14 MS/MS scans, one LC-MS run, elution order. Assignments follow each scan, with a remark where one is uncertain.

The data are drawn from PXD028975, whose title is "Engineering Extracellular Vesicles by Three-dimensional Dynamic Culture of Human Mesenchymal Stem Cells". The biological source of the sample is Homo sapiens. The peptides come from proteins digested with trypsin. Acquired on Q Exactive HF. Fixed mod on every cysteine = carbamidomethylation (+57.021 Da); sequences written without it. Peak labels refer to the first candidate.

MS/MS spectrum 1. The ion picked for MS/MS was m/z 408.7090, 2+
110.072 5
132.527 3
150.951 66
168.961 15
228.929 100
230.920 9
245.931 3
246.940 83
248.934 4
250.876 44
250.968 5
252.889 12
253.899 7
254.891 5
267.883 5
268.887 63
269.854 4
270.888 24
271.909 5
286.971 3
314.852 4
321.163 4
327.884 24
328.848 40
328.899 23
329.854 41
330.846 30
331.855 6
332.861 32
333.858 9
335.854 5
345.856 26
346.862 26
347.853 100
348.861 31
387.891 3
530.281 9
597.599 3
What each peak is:
immonium H 110.07
y5-NH3^2+ 321.16
y4 530.28
Peptide call: ASQHFAR
Reliability: uncertain

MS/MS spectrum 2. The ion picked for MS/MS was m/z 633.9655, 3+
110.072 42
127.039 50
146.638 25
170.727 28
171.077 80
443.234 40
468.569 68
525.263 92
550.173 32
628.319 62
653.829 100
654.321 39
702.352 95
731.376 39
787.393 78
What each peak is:
b5 525.26
y6 702.35
Peptide call: DQPALAQEESEERGGQR
Reliability: uncertain

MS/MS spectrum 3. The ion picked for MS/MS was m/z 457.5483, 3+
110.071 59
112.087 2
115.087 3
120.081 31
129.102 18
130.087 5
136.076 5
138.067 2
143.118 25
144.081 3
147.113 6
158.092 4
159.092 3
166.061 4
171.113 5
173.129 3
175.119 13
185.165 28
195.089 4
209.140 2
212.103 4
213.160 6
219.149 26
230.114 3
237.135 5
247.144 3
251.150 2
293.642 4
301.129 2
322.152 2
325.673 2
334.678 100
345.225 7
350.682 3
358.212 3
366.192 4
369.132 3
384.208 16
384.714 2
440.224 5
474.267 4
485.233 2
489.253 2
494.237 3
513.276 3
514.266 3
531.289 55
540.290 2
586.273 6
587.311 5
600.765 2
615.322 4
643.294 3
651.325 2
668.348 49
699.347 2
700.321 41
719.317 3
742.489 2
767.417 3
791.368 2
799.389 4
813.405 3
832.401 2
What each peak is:
immonium H 110.07
y1-H2O 129.10
y1-NH3 130.09
a2 143.12
y1 147.11
b2 171.11
y3 358.21
y8^2+ 485.23
y10^2+ 600.77
y6 719.32
y7 832.40
Peptide call: GIACHICSNPNK
Reliability: secure
Elemental formula: C55H91N19O18S2; Theoretical neutral mass: 1369.6231 Da

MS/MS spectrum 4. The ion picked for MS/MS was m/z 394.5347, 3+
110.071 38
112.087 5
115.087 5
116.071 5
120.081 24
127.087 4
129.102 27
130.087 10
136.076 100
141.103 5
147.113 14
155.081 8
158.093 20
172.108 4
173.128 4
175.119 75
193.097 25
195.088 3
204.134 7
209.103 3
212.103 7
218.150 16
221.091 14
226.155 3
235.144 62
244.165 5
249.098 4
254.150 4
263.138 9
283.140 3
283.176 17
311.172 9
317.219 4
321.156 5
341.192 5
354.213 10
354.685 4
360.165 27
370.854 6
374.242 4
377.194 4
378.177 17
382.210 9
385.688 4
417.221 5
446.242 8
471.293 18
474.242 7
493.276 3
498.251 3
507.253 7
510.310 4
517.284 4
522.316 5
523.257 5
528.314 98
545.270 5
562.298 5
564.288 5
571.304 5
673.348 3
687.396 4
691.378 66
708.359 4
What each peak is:
immonium H 110.07
immonium F 120.08
y1-H2O 129.10
y1-NH3 130.09
a2 141.10
y1 147.11
y2 204.13
y3 341.19
y6^2+ 354.69
y10^3+ 370.85
a5 446.24
b5 474.24
y9-H2O^2+ 498.25
y9^2+ 507.25
y5 571.30
y6 708.36
Peptide call: APGTFHMVHGK
Reliability: probable
Elemental formula: C53H80N16O13S; Theoretical neutral mass: 1180.5811 Da

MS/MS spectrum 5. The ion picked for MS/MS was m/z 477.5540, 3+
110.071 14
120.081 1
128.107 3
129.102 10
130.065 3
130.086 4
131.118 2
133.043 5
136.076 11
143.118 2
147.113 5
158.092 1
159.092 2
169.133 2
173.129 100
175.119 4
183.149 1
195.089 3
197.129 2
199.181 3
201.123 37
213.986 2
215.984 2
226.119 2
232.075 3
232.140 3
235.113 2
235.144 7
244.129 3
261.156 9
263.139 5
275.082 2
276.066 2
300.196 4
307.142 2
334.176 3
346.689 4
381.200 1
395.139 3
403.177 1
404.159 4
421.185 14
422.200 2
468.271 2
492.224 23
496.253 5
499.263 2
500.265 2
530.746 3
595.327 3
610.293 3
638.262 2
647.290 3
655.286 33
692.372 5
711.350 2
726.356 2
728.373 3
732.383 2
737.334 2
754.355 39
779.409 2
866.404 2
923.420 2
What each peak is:
immonium H 110.07
immonium C(cam) 133.04
immonium Y 136.08
y1-NH3 158.09
y1 175.12
y2 232.14
b9^2+ 492.22
y10^2+ 530.75
y8 866.40
y9 923.42
Peptide call: ICPHGPGYTTDGR
Reliability: probable
Elemental formula: C60H91N19O20S; Theoretical neutral mass: 1429.6408 Da

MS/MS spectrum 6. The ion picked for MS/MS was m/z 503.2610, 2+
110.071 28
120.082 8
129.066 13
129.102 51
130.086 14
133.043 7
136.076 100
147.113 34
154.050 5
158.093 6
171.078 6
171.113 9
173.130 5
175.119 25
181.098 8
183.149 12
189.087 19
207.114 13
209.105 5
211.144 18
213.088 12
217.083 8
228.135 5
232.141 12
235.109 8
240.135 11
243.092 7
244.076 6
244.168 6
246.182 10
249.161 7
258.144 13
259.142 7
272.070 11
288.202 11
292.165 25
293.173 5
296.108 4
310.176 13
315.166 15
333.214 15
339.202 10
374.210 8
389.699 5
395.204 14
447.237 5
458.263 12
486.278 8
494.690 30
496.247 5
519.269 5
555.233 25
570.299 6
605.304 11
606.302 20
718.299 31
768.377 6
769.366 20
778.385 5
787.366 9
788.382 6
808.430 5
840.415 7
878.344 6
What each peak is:
immonium H 110.07
b2 129.07
y1-H2O 129.10
y1-NH3 130.09
immonium Y 136.08
y1 147.11
b3 228.14
b6-H2O^2+ 258.14
y2-H2O 292.17
y2 310.18
y6^2+ 389.70
y4 570.30
y6 778.39
Peptide call: GAVHAPYYK
Reliability: secure
Elemental formula: C48H68N12O12; Theoretical neutral mass: 1004.5080 Da

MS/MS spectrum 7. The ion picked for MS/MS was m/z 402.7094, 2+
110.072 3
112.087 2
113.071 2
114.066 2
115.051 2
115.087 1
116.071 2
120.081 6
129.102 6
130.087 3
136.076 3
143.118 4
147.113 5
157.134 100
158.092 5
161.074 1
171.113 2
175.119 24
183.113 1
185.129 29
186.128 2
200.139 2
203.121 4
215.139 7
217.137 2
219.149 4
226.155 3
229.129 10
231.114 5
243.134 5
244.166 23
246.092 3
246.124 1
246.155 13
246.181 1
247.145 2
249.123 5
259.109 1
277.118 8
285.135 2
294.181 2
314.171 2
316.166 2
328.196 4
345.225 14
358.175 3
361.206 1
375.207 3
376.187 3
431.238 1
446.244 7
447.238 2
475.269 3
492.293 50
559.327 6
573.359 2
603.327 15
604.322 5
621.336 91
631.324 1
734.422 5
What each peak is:
b2 115.05
y1-H2O 129.10
y1-NH3 130.09
y1 147.11
y2-H2O 226.16
y2 244.17
b3 246.09
y3 375.21
y4 446.24
y5 559.33
Peptide call: GGMLAMPK
Reliability: probable
Elemental formula: C34H61N9O9S2; Theoretical neutral mass: 803.4034 Da

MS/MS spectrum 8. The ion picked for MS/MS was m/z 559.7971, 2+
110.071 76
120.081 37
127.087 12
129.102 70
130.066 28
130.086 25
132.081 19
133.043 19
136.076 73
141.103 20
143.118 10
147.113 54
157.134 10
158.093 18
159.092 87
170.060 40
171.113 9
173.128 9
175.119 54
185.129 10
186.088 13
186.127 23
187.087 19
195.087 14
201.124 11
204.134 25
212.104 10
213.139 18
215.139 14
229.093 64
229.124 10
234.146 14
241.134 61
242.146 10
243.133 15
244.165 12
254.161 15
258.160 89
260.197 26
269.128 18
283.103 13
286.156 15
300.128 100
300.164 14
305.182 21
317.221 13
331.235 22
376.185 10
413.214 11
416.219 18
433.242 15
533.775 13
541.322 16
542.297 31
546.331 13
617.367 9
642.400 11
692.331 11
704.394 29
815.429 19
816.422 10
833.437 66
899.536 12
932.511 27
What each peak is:
y1-H2O 129.10
y1-NH3 130.09
y1 147.11
immonium W 159.09
y2 234.15
a2 258.16
b2 286.16
y3 305.18
y4-NH3 416.22
y4 433.24
y5 546.33
y6 617.37
y7 704.39
y8-H2O 815.43
y8-NH3 816.42
y8 833.44
y9 932.51
Peptide call: WVESAIQASK
Reliability: secure
Elemental formula: C50H79N13O16; Theoretical neutral mass: 1117.5768 Da

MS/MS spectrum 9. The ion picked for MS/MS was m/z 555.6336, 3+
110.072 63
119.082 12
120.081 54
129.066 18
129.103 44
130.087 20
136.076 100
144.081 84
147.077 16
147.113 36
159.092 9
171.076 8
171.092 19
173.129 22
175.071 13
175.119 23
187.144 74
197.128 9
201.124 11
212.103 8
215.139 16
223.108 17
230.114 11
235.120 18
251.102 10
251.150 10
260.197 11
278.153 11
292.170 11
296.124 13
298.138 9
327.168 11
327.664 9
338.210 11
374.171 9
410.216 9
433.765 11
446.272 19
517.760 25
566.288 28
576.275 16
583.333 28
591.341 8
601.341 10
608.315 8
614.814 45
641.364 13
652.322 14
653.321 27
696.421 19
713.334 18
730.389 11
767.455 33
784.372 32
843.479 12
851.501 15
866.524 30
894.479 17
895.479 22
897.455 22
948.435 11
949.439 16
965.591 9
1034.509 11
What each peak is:
immonium H 110.07
y1 175.12
a2 197.13
b3 338.21
y10^2+ 517.76
y11^2+ 566.29
y6 576.28
y12^2+ 614.81
y7 713.33
y8 784.37
y9 897.46
y10 1034.51
Peptide call: (-17.03)-QLIVPPHLAHGESGAR
Reliability: secure
Elemental formula: C74H117N23O21; Theoretical neutral mass: 1663.8794 Da

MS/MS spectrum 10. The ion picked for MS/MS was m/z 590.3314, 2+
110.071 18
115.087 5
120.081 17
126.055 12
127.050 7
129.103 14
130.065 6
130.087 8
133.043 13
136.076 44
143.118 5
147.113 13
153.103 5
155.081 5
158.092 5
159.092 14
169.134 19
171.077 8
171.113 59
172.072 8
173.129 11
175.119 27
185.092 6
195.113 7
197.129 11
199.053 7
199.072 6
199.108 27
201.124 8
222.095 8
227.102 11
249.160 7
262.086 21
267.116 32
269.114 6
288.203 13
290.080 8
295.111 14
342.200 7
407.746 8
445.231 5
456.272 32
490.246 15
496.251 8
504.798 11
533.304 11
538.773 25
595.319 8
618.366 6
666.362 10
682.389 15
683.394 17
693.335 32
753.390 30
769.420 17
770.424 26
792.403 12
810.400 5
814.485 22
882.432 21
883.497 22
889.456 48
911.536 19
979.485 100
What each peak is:
y1-H2O 129.10
y1-NH3 130.09
y1 147.11
immonium W 159.09
b2 172.07
y7^2+ 407.75
y8^2+ 456.27
y9^2+ 504.80
y5 618.37
y7 814.49
y8 911.54
Peptide call: GNPPPVIAWTK
Reliability: probable
Elemental formula: C56H86N14O14; Theoretical neutral mass: 1178.6448 Da

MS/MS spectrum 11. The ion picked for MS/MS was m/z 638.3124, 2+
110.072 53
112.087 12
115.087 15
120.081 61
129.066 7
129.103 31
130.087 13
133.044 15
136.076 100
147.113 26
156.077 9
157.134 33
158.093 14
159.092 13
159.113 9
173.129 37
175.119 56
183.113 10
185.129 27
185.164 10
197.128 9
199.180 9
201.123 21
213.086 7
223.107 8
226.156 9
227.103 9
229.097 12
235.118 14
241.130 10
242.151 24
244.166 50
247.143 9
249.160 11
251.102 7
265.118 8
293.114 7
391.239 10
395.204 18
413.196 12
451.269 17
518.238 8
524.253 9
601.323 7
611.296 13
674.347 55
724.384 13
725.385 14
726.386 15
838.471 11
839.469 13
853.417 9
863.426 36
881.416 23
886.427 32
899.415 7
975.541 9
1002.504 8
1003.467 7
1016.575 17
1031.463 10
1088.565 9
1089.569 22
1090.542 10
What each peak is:
immonium H 110.07
immonium R-NH3 112.09
immonium Y 136.08
y1-NH3 158.09
y1 175.12
y3 395.20
y4 524.25
b8 881.42
y9 1089.57
Peptide call: ADHLMLAEGYR
Reliability: probable
Elemental formula: C55H86N16O17S; Theoretical neutral mass: 1274.6078 Da

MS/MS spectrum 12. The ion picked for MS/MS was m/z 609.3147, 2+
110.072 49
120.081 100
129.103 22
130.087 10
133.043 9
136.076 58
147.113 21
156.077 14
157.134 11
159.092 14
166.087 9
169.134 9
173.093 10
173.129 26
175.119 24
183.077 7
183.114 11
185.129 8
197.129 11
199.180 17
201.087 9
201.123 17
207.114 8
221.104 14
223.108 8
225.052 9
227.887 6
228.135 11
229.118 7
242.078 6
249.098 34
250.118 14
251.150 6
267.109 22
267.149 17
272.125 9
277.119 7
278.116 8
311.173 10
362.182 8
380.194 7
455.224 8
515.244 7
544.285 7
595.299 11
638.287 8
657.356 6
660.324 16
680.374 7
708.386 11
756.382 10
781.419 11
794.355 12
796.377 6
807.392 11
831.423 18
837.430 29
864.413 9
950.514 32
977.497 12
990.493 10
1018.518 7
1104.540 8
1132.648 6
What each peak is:
immonium F 120.08
y1-H2O 129.10
y1-NH3 130.09
immonium Y 136.08
y1 147.11
b2 228.14
y8 990.49
y9 1104.54
Peptide call: INSFYAFEVK
Reliability: probable
Elemental formula: C59H84N12O16; Theoretical neutral mass: 1216.6128 Da
Another precursor seems to contribute: EHLELFWSR, charge 2, m/z 608.81; its peaks: y1 175.12, b2 267.11, b3 380.19, y4 595.30, y5 708.39, y6 837.43, y7 950.51

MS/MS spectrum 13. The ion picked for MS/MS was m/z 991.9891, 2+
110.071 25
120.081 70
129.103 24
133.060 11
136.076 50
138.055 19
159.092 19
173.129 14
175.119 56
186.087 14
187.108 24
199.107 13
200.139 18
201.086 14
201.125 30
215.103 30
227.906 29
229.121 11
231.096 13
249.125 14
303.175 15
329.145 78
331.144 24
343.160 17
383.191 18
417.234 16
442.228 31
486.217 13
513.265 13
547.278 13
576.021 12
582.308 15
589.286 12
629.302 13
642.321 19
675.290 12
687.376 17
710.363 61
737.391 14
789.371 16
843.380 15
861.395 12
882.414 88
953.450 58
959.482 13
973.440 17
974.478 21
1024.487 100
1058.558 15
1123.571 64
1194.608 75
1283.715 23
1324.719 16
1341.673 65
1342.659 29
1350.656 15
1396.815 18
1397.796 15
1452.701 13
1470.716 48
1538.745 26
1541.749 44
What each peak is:
immonium F 120.08
immonium Y 136.08
y1 175.12
a2 187.11
AE internal 201.09
b2 215.10
b3 329.15
b4 442.23
b5 513.27
y4 582.31
y11-NH3^2+ 589.29
b6 642.32
y5 710.36
b7 789.37
b8-NH3 843.38
y7 882.41
y8 953.45
b9 959.48
y9 1024.49
y10 1123.57
y11 1194.61
y12 1341.67
y13-H2O 1452.70
y13 1470.72
y14 1541.75
Peptide call: DVNLAEFAVAAGDQMLYR
Reliability: secure
Elemental formula: C87H135N23O28S; Theoretical neutral mass: 1981.9568 Da

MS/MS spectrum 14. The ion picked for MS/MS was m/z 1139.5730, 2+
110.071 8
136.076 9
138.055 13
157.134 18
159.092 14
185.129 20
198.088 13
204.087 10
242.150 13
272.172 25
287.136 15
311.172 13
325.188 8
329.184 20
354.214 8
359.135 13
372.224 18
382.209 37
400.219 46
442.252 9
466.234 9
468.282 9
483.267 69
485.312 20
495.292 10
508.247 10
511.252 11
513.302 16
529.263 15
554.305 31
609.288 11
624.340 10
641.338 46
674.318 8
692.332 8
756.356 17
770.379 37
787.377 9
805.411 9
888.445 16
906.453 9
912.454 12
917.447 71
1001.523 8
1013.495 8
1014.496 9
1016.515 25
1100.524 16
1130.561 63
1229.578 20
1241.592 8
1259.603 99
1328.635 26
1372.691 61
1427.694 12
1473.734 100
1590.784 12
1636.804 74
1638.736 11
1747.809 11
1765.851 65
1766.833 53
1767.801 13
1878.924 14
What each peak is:
immonium Y 136.08
a2 157.13
b2 185.13
b3 242.15
y2 272.17
b4-H2O 311.17
b4 329.18
a5 372.22
b5-H2O 382.21
b5 400.22
y4 483.27
a6 485.31
b6-H2O 495.29
b6 513.30
y5 554.31
b7-H2O 624.34
y6 641.34
y7 770.38
b8 805.41
b9-H2O 888.45
b9 906.45
y8 917.45
b10-H2O 1001.52
y9 1016.52
y10 1130.56
y11-H2O 1241.59
y11 1259.60
y12 1372.69
y13 1473.73
y14 1636.80
y15 1765.85
y16 1878.92
Peptide call: ALGSAIEYTIENVFESAPNPR
Reliability: secure
Elemental formula: C101H156N26O34; Theoretical neutral mass: 2277.1277 Da